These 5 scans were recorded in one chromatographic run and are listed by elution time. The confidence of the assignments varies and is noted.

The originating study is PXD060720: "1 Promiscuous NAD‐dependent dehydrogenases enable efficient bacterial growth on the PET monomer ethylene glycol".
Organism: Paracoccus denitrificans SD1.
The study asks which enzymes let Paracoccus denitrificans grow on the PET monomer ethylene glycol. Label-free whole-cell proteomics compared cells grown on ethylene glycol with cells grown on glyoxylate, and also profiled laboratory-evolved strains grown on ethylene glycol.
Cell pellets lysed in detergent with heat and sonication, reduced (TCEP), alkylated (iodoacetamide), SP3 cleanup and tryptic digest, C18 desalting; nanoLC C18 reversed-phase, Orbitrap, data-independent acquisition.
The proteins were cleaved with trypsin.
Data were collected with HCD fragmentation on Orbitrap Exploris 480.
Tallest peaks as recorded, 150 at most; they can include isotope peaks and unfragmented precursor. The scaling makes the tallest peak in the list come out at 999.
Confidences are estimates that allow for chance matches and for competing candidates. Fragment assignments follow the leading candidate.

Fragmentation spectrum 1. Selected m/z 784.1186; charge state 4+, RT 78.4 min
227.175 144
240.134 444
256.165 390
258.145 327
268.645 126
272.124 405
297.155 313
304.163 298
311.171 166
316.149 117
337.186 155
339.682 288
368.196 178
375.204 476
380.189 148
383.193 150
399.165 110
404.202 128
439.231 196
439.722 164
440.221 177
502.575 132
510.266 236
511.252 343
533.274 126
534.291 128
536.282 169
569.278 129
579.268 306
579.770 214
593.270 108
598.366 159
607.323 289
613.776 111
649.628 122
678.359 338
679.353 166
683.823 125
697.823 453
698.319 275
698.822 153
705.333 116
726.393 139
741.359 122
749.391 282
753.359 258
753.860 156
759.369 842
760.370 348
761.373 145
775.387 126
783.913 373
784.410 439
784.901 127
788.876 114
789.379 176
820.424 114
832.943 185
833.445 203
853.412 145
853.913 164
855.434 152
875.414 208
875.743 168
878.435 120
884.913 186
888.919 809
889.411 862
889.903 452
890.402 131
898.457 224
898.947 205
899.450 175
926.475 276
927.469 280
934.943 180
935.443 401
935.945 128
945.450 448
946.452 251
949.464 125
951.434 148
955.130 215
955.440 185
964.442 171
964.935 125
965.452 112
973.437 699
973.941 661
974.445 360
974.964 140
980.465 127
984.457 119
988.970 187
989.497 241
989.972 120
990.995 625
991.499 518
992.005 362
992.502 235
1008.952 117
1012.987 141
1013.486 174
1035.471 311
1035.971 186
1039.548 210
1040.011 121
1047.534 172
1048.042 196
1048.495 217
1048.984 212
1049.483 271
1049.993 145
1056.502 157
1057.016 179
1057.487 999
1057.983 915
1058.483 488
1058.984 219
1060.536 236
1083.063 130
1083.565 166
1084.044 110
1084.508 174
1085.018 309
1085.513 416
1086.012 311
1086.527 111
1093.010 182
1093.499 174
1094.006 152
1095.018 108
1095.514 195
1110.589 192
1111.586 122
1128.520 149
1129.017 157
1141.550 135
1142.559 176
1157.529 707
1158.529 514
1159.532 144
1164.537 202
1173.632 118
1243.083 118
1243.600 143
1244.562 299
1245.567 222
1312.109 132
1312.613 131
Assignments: 375.204 y3, 533.274 y5, 759.369 y7, 380.189 y7++, 945.450 y8, 1157.529 y10, 579.268 y10++, 1244.562 y11, 973.437 y18++, 1008.952 y19++, 1057.487 y20++, 1093.010 y21++, 1128.520 y22++, 1312.109 y26++, 272.124 b3, 511.252 b6, 878.435 b10, 949.464 b11, 741.359 y7-H2O, 613.776 y11-H2O++, 964.442 y18-H2O++, 789.379 b9-H2O, 240.134 internal APA, 297.155 internal PAQ, 311.171 internal APAA, 337.186 internal PAAP, 399.165 internal PDW, 439.231 internal PAQAA, 510.266 internal PAQAAA, 536.282 internal PAAPAQ, 579.770 y10++ 13C, 760.370 y7 13C, 761.373 y7 13C2, 946.452 y8 13C, 964.935 y18-H2O++ 13C, 973.941 y18++ 13C, 974.445 y18++ 13C2, 1057.983 y20++ 13C, 1058.483 y20++ 13C2, 1058.984 y20++ 13C3, 1129.017 y22++ 13C, 1158.529 y10 13C, 1159.532 y10 13C2, 1245.567 y11 13C, 1312.613 y26++ 13C
Proposed sequence: AEAPAAPAQAAAPAPAPVADLSPDWPEGTPMK with a calcium ion in place of two protons (+37.947 Da); the site is not settled
Certainty: low, 40%
Other contenders: other [low, 60%]

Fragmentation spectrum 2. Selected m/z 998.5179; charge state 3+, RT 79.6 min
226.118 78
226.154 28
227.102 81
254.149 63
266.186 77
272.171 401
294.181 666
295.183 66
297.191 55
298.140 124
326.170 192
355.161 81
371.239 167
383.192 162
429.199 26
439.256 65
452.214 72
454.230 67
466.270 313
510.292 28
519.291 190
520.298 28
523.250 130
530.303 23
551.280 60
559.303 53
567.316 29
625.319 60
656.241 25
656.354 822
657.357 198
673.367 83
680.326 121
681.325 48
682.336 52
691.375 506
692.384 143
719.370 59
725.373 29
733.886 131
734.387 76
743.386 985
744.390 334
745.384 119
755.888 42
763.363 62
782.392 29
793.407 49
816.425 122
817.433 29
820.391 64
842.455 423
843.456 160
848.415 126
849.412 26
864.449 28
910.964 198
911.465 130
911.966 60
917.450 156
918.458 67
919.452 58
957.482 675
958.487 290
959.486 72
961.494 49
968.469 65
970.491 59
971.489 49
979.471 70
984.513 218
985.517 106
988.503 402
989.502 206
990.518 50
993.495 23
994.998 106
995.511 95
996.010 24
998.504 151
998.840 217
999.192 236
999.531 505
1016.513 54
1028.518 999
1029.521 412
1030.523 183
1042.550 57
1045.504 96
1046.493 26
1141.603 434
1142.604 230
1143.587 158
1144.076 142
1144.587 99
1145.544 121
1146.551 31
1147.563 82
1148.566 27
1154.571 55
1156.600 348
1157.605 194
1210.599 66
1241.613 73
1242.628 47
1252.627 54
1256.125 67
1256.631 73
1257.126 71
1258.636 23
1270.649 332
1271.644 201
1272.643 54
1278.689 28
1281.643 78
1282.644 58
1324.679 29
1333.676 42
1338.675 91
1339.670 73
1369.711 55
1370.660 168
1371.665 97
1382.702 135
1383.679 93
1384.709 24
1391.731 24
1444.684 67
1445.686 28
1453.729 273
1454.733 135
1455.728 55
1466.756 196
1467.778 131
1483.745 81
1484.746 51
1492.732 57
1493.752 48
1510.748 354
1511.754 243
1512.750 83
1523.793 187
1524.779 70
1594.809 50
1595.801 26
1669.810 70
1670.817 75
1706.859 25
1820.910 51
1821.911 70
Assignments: 272.171 y2, 371.239 y3, 559.303 y5, 656.354 y6, 743.386 y7, 842.455 y8, 957.482 y9, 1028.518 y10, 1141.603 y11, 1270.649 y12, 1369.711 y13, 1466.756 y14, 733.886 y14++, 1523.793 y15, 1594.809 y16, 1820.910 y18, 910.964 y18++, 466.270 b5, 691.375 b7, 988.503 b10, 725.373 y7-H2O, 1706.859 y17-NH3, 673.367 b7-H2O, 970.491 b10-H2O, 1154.571 b12-H2O, 1252.627 b13-NH3, 226.118 internal PQ, 227.102 internal PE, 254.149 internal GPV, 294.181 internal PPV, 298.140 internal PEA, 326.170 internal PVE, 355.161 internal QPE, 383.192 internal GPVE, 429.199 internal EIAD, 439.256 internal PVEI, 452.214 internal PQPE, 510.292 internal PVEIA, 519.291 internal PPVPQ, 523.250 internal PQPEA, 551.280 internal PEAGPV, 625.319 internal PVEIAD, 295.183 internal PPV 13C, 520.298 internal PPVPQ 13C, 657.357 y6 13C, 692.384 b7 13C, 734.387 y14++ 13C, 744.390 y7 13C, 843.456 y8 13C, 911.465 y18++ 13C, 911.966 y18++ 13C2, 958.487 y9 13C, 959.486 y9 13C2, 971.489 b10-H2O 13C, 989.502 b10 13C, 1029.521 y10 13C, 1030.523 y10 13C2, 1142.604 y11 13C, 1271.644 y12 13C, 1272.643 y12 13C2, 1595.801 y16 13C, 1821.911 y18 13C
Proposed sequence: ATPPVPQPEAP[Oxidation]APEAGPVEIADVSPGMVPR at M+1
Certainty: low, 50%
Other contenders: other [low, 50%]

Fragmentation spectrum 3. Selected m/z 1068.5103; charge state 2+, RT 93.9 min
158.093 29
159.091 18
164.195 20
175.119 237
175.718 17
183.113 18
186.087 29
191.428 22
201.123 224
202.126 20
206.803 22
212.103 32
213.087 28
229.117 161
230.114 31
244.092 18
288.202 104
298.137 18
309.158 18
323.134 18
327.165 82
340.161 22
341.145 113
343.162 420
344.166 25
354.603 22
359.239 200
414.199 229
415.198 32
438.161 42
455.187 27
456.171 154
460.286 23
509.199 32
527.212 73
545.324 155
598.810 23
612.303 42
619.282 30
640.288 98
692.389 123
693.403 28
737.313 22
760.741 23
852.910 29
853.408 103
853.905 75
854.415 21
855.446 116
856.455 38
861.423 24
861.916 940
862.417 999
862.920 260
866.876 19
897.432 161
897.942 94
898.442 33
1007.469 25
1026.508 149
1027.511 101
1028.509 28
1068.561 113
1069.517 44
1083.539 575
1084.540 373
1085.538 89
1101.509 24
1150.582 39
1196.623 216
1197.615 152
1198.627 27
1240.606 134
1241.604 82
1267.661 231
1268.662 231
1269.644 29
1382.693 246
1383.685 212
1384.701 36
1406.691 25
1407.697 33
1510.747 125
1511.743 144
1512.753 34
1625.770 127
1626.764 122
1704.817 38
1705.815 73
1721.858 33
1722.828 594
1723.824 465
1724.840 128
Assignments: 175.119 y1, 288.202 y2, 359.239 y3, 545.324 y4, 692.389 y5, 855.446 y6, 1026.508 y8, 1083.539 y9, 1196.623 y10, 598.810 y10++, 1267.661 y11, 1382.693 y12, 1510.747 y13, 1625.770 y14, 1722.828 y15, 861.916 y15++, 897.432 y16++, 229.117 b2, 343.162 b3, 414.199 b4, 158.093 y1-NH3, 1704.817 y15-H2O, 1705.815 y15-NH3, 852.910 y15-H2O++, 853.408 y15-NH3++, 737.313 b7-NH3, 201.123 a2, 186.087 internal NA, 213.087 internal PN[Deamidated], 244.092 internal N[Deamidated]Q, 341.145 internal PN[Deamidated]Q, 456.171 internal PN[Deamidated]QD, 527.212 internal PN[Deamidated]QDA, 159.091 Imm-W, 202.126 a2 13C, 344.166 b3 13C, 853.905 y15-NH3++ 13C, 856.455 y6 13C, 862.417 y15++ 13C, 862.920 y15++ 13C2, 1027.511 y8 13C, 1028.509 y8 13C2, 1084.540 y9 13C, 1085.538 y9 13C2, 1268.662 y11 13C, 1383.685 y12 13C, 1511.743 y13 13C, 1512.753 y13 13C2, 1626.764 y14 13C, 1723.824 y15 13C, 1724.840 y15 13C2
Proposed sequence: DLNAPN[Deamidated]QDALGGNYFWALR
Certainty: fairly high, 95%
Formula: C96H138N26O30
Share of listed intensity explained: 85%

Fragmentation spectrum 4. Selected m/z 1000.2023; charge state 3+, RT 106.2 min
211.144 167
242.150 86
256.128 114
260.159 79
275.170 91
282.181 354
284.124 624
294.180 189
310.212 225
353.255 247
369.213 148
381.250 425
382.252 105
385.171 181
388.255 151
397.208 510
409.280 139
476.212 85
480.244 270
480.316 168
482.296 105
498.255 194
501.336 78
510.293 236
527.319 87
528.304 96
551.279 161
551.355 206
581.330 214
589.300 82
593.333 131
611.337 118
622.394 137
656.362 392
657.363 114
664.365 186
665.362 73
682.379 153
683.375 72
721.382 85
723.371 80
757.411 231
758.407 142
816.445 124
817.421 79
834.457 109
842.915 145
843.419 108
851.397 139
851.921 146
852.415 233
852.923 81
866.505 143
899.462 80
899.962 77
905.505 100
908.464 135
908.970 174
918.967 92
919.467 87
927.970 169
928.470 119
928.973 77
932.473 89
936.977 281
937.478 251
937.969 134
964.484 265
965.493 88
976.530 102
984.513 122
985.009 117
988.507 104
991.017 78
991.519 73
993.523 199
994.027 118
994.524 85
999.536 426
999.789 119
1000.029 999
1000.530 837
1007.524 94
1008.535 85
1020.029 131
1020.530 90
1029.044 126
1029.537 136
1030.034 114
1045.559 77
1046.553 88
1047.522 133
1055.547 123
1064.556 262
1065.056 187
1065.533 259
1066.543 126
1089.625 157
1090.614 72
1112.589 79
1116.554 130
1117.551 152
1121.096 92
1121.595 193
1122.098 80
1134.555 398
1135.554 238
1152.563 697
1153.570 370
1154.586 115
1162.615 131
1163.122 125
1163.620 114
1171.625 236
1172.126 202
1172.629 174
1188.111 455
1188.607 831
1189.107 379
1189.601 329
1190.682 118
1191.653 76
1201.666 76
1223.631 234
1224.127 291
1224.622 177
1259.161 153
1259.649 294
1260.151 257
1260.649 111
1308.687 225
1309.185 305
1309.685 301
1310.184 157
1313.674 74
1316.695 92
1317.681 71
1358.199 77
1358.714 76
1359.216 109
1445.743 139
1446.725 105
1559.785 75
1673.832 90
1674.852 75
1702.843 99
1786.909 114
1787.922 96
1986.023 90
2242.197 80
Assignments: 260.159 y3, 656.362 y7, 757.411 y8, 851.397 b9, 964.484 b10, 1065.533 b11, 1152.563 b12, 1445.743 b15, 723.371 b15++, 1702.843 b18, 851.921 b18++, 908.464 b19++, 936.977 b20++, 1986.023 b21, 993.523 b21++, 1029.044 b22++, 1064.556 b23++, 1121.096 b24++, 1171.625 b25++, 242.150 y3-H2O, 1047.522 b11-H2O, 1134.555 b12-H2O, 842.915 b18-H2O++, 899.462 b19-H2O++, 927.970 b20-H2O++, 984.513 b21-H2O++, 1020.029 b22-H2O++, 1055.547 b23-H2O++, 1112.589 b24-NH3++, 1162.615 b25-H2O++, 1674.852 a18, 256.128 internal TPG, 284.124 internal PGE, 294.180 internal PPV, 369.213 internal ITPG, 385.171 internal TPGE, 397.208 internal PGEL, 480.244 internal PPVGE, 510.293 internal PGELL, 551.279 internal PPVGEA, 581.330 internal PGELLA, 657.363 y7 13C, 758.407 y8 13C, 843.419 b18-H2O++ 13C, 852.415 b18++ 13C, 852.923 b18++ 13C2, 899.962 b19-H2O++ 13C, 908.970 b19++ 13C, 928.470 b20-H2O++ 13C, 928.973 b20-H2O++ 13C2, 937.478 b20++ 13C, 965.493 b10 13C, 985.009 b21-H2O++ 13C, 994.027 b21++ 13C, 994.524 b21++ 13C2, 1020.530 b22-H2O++ 13C, 1029.537 b22++ 13C, 1030.034 b22++ 13C2, 1065.056 b23++ 13C, 1066.543 b11 13C, 1121.595 b24++ 13C, 1122.098 b24++ 13C2, 1135.554 b12-H2O 13C, 1153.570 b12 13C, 1163.122 b25-H2O++ 13C, 1163.620 b25-H2O++ 13C2, 1172.126 b25++ 13C, 1172.629 b25++ 13C2
Proposed sequence: GGLATHEGQLTSPPVGEALGIAAITPGELLAG at M+1
Certainty: fairly high, 90%
Formula: C132H217N35O44
Share of listed intensity explained: 46%

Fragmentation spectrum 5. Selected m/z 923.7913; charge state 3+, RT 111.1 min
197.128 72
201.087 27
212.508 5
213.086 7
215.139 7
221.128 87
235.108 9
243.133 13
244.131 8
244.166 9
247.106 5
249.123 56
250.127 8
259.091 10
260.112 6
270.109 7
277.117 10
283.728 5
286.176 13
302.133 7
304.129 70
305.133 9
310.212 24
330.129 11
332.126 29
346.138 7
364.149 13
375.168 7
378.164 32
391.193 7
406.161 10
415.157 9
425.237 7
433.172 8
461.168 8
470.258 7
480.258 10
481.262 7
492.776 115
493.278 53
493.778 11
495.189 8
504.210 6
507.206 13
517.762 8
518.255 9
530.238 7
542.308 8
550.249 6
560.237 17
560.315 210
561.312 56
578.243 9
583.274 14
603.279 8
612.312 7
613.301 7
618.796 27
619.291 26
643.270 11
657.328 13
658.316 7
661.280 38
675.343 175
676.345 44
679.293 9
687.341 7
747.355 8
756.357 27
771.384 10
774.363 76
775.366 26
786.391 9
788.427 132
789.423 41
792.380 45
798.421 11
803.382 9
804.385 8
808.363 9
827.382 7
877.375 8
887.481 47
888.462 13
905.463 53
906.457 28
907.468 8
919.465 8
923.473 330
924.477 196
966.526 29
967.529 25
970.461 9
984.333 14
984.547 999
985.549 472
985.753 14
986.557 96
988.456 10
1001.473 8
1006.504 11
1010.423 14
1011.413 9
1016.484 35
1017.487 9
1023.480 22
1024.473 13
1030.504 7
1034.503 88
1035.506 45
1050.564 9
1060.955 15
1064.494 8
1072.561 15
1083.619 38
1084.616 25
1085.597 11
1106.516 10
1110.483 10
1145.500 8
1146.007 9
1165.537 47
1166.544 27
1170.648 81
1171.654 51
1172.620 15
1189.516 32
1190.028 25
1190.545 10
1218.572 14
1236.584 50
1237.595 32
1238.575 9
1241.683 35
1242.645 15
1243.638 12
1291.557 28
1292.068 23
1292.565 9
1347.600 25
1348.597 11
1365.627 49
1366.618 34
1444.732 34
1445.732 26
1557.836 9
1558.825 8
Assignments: 560.315 y5, 675.343 y6, 788.427 y7, 887.481 y8, 984.547 y9, 492.776 y9++, 1083.619 y10, 542.308 y10++, 1170.648 y11, 1241.683 y12, 249.123 b2, 378.164 b3, 507.206 b4, 578.243 b5, 679.293 b6, 792.380 b7, 905.463 b8, 1034.503 b9, 1165.537 b10, 1236.584 b11, 1365.627 b12, 657.328 y6-H2O, 658.316 y6-NH3, 966.526 y9-H2O, 560.237 b5-H2O, 661.280 b6-H2O, 774.363 b7-H2O, 1016.484 b9-H2O, 1218.572 b11-H2O, 1347.600 b12-H2O, 221.128 a2, 550.249 a5, 1006.504 a9, 197.128 internal VP, 201.087 internal EA, 215.139 internal TL, 235.108 internal YA, 243.133 internal LE, 259.091 internal EE, 277.117 internal FE, 286.176 internal ATL, 302.133 internal EAT, 310.212 internal PVI, 330.129 internal EEA, 332.126 internal EMA, 346.138 internal AEY-H2O, 364.149 internal AEY, 406.161 internal FEE, 425.237 internal PVIN[Deamidated], 461.168 internal EMAE, 495.189 internal MAEY, 250.127 b2 13C, 493.278 y9++ 13C, 493.778 y9++ 13C2, 676.345 y6 13C, 775.366 b7-H2O 13C, 967.529 y9-H2O 13C, 985.549 y9 13C, 986.557 y9 13C2, 1017.487 b9-H2O 13C, 1035.506 b9 13C, 1084.616 y10 13C, 1166.544 b10 13C, 1171.654 y11 13C, 1237.595 b11 13C, 1348.597 b12-H2O 13C
Proposed sequence: TFEEATLLEMAEYASVPVIN[Deamidated]GLTNR
Certainty: high, 99%
Formula: C122H193N29O42S
Share of listed intensity explained: 71%